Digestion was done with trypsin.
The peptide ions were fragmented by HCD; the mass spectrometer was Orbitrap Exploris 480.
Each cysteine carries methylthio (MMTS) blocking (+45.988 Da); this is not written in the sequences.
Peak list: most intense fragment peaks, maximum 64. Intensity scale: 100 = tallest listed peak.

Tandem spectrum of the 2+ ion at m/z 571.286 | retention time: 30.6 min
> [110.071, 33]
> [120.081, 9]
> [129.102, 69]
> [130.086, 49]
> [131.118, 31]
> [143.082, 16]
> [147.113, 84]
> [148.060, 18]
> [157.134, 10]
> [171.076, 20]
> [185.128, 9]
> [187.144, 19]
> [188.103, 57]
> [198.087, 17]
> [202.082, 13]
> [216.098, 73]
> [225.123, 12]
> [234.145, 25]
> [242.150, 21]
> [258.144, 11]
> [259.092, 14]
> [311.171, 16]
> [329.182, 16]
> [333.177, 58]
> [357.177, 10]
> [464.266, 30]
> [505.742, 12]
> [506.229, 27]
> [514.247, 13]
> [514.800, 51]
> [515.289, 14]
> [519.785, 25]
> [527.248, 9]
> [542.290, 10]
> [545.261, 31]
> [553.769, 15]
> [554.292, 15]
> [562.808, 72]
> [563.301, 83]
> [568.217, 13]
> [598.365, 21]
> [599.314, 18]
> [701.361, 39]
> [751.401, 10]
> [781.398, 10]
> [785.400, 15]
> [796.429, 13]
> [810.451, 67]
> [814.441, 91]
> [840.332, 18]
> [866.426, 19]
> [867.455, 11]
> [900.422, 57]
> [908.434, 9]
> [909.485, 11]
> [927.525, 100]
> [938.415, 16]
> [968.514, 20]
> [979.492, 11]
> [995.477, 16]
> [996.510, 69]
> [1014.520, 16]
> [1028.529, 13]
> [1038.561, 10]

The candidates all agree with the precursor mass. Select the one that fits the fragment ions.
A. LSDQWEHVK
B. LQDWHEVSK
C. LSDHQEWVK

The answer is LQDWHEVSK, option B. Totals of matched b and y ions: 2 for A, 8 for B and 2 for C.

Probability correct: 0.99
Peak annotations:
110.071: Imm-H
129.102: y1-H2O
130.086: y1-NH3
147.113: y1
225.123: b2-NH3
234.145: y2
242.150: b2
329.182: a3
357.177: b3
505.742: y8-H2O²⁺
506.229: y8-NH3²⁺
568.217: int. DWHE
599.314: y5
785.400: y6
900.422: y7
908.434: b7